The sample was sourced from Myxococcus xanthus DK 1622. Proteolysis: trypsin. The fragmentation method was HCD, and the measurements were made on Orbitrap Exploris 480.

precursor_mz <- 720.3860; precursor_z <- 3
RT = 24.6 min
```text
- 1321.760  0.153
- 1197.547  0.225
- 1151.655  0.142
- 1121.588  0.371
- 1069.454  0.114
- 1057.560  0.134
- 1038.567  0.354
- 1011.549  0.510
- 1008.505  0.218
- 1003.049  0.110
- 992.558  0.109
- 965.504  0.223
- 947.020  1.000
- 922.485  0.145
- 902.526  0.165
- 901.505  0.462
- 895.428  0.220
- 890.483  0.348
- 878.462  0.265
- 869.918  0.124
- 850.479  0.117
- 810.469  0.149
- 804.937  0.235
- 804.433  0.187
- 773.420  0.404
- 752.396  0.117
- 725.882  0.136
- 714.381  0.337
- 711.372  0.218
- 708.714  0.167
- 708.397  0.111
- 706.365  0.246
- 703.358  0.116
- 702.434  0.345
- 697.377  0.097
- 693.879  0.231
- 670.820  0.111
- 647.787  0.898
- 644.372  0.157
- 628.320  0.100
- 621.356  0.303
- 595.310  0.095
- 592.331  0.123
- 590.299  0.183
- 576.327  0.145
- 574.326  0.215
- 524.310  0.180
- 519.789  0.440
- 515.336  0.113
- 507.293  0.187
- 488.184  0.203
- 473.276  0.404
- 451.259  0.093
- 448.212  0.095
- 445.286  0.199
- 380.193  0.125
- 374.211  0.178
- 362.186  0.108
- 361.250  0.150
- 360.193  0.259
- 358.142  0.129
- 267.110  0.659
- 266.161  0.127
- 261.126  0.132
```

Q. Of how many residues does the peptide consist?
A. Residues: 19.

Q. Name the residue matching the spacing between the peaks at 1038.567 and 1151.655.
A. They sit 113.088 apart, and that matches leucine or isoleucine (L/I) (residue mass 113.084).

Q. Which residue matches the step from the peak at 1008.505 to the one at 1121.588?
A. Difference 113.083, in line with leucine or isoleucine (L/I) (residue mass 113.084).

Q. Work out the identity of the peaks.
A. y5 = 515.336, y6 +E = 644.372, y7 +E = 773.420, y8 +K = 901.505, y8++ = 451.259, y9 +H = 1038.567, y9++ = 519.789, y10 +L = 1151.655, y10++ = 576.327, y12 +GI = 1321.760, y15++ +NAL = 810.469, y16++ +C[+57.0215] = 890.483, y17++ +L = 947.020, y18++ +E = 1011.549, b2 +HE = 267.110, b3 +L = 380.193, b8++ = 448.212, b9 +I = 1008.505, b10 +L = 1121.588, b12++ +HK = 693.879, y18-NH3++ = 1003.049, b3-H2O = 362.186, prec-H2O+++ = 714.381, HK internal = 266.161

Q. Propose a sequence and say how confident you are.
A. HELC[+57.0215]NALGILHKEEGVALR
Assignment confidence: confident, 99%

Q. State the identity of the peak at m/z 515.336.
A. The annotation at m/z 515.336 is y5, which stands for the last 5 residues (GVALR), charge 1+.

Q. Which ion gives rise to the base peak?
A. What appears at m/z 947.020 is y17++, namely the last 17 residues (LCNALGILHKEEGVALR), charge 2+.

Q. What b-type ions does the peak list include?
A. b2, b3, b8, b9, b10 and b12.